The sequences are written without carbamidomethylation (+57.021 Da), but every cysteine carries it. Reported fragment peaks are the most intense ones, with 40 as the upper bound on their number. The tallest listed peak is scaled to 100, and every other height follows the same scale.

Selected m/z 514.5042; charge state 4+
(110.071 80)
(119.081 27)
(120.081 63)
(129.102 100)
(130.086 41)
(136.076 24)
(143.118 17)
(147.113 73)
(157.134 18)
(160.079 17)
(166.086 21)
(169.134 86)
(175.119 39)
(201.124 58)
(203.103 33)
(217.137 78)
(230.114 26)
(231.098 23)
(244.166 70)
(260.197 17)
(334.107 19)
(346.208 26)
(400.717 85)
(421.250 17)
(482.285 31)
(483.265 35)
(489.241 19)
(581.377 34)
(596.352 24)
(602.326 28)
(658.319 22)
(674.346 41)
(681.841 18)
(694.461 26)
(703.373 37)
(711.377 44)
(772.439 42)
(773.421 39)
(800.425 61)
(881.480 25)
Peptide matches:
1. IMTEFAHNETGIDIHAGAK [90%]
PTMs: none | Elemental formula: C89H139N25O29S | Share of listed intensity explained: 42% | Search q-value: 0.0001 | Source protein: Serine acetyltransferase (GQ588_12585, A0A857DLW5) | Protein's organism: Dehalobacter restrictus | Residues the ladder does not order: I1-A6, H7-T10, G11-I12, A16-A18
What each peak is:
m/z 110.071: immonium H
m/z 120.081: immonium F
m/z 129.102: y1-H2O
m/z 130.086: y1-NH3
m/z 147.113: y1
m/z 201.124: y2-NH3
m/z 217.137: a2
m/z 346.208: y4
m/z 483.265: y5
m/z 596.352: y6
m/z 681.841: y13^2
m/z 711.377: y7
m/z 881.480: y9
Another precursor seems to contribute: DLPTLNAER, charge 2, m/z 514.77; its peaks: y1 175.119, y4 489.241, y5 602.326, y6 703.373, y7 800.425

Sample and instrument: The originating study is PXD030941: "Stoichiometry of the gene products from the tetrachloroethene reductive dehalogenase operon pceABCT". In terms of species, the sample is from Dehalobacter restrictus. Digest: trypsin. Instrument = Orbitrap Exploris 480; fragmentation = HCD.